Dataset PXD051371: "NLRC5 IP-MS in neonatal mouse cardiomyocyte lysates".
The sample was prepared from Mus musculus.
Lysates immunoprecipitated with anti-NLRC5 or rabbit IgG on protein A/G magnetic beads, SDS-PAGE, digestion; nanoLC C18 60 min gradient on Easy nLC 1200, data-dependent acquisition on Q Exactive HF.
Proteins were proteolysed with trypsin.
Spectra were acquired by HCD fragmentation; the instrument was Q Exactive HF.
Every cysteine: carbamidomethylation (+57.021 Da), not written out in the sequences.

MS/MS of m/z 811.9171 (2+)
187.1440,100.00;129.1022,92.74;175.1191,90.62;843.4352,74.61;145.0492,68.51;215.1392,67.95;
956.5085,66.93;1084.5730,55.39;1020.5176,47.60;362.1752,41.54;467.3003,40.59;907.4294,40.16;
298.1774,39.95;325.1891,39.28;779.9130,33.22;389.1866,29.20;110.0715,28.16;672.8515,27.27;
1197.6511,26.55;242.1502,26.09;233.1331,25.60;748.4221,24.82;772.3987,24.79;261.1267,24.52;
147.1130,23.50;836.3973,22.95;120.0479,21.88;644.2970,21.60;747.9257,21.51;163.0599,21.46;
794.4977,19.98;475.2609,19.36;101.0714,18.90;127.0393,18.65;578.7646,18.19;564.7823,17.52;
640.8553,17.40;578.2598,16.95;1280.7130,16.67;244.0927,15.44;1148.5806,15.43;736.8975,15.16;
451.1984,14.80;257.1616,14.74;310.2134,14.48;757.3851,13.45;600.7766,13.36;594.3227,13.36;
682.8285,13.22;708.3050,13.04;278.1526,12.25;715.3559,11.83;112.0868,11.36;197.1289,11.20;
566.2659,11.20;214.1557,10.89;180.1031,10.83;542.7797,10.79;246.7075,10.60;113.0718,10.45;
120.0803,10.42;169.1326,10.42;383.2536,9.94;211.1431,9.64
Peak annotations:
- y1 +R, 175.1191
- y3 +M[Oxidation]E, 451.1984
- y5 +QE, 708.3050
- y6 +K, 836.3973
- y7 +A, 907.4294
- y8 +I, 1020.5176
- y9 +Q, 1148.5806
- b2 +TL, 215.1392
- b3 +M[Oxidation], 362.1752
- b4 +L, 475.2609
- y6-CH4SO, 772.3987
- y7-CH4SO, 843.4352
- y9-CH4SO, 1084.5730
- b2-H2O, 197.1289
- b3-CH4SO, 298.1774
- a2, 187.1440
- int. M[Oxidation]LQ, 389.1866
- immonium Q, 101.0714
- immonium R-NH3, 112.0868
Candidate peptides:
  TLM[Oxidation]LQIAKQEM[Oxidation]ER (confidence 0.99)
Modifications: oxidation on M3 and oxidation on M11 | Chemical formula: C67H119N19O23S2 | Monoisotopic mass: 1621.8168 Da | Backbone bonds with an ion: 9 of 12 | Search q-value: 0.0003 | Source protein: Troponin I, cardiac muscle (Tnni3, P48787) | Species: Mus musculus | Precursor neutral mass: 1621.820 Da | Residues the ladder does not order: T1-L2, Q9-E10, M11-E12